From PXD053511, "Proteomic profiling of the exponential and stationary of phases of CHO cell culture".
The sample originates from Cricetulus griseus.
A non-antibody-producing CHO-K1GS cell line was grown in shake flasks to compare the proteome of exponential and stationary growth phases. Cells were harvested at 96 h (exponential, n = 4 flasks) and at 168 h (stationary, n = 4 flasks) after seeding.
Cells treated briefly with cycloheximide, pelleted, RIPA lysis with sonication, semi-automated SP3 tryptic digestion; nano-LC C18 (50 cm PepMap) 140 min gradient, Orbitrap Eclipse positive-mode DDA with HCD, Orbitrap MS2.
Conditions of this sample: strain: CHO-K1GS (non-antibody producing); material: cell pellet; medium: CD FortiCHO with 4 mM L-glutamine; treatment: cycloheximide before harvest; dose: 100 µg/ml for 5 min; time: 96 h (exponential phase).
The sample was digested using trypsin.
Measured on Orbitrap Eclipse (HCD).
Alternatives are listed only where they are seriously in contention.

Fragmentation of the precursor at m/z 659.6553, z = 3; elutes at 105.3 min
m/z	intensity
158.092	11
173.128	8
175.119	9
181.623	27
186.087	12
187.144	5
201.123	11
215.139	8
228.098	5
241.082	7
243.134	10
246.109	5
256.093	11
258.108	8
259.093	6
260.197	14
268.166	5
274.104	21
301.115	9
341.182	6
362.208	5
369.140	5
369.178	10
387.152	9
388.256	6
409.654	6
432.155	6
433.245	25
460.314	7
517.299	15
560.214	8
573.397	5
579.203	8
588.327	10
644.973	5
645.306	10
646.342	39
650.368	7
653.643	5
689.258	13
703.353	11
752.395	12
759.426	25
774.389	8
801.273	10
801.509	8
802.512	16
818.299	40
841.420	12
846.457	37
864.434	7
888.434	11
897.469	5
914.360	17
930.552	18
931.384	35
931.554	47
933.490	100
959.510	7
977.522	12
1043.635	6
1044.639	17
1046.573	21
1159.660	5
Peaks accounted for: y2 = 260.20, y3 = 388.26, y4 = 517.30, y5 = 646.34, y6 = 759.43, y7 = 846.46, y8 = 933.49, y9 = 1046.57, y10 = 1159.66, b2 = 186.09, b3 = 301.12, b4 = 432.16, b5 = 560.21, b6 = 689.26, b7 = 818.30, b8 = 931.38, b7-NH3 = 801.27, b8-NH3 = 914.36, a2 = 158.09, int IS-CO = 173.13, int IS = 201.12, int EL-CO = 215.14, int EE-H2O = 241.08, int EL = 243.13, int QE = 258.11, int EE = 259.09, int QEE-H2O = 369.14, int QEE = 387.15
Best candidate: NADMQEELISSLEEQLK
Confidence in the match: very strong, 99%
Next best: none in contention
Mods: none | Monoisotopic mass: 1975.9408 Da | Error: +1.6 ppm | Share of listed intensity explained: 55% | Residues whose order the peaks leave open: N1-A2, L16-K17
Likely also present: DGTIEDIITVLK (2+, m/z 658.87): b3 = 274.10, y4 = 460.31, y5 = 573.40, y7 = 801.51, y8 = 930.55, y9 = 1043.64